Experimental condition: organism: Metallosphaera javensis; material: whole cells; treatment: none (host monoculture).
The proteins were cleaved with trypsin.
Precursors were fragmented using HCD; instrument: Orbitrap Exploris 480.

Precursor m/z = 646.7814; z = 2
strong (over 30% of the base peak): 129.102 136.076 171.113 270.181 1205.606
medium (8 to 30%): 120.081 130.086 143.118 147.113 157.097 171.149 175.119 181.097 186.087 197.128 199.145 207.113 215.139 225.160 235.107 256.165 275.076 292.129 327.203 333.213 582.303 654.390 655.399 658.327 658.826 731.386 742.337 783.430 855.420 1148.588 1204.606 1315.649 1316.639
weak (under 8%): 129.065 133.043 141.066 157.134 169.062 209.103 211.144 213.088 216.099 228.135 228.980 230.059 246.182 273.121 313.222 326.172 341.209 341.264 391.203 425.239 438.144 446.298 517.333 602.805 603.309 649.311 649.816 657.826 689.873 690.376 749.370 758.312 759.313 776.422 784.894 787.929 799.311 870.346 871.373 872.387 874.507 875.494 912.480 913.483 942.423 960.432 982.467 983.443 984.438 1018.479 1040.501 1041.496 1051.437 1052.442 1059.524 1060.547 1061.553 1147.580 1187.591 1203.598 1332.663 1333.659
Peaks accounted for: 136.076 [imm. Y] | 120.081 [imm. F] | 742.337 [y5] | 855.420 [y6] | 582.303 [y4] | 175.119 [y1] | 1018.479 [y7] | 133.043 [a1] | 438.144 [b3]
Leading candidate: C[+57.0215]NYLC[+57.0215]PYFR [very high, 99%]
Calculated monoisotopic mass: 1291.5478 Da | Precursor error: +0.3 ppm | Backbone bonds with an ion: 5 of 8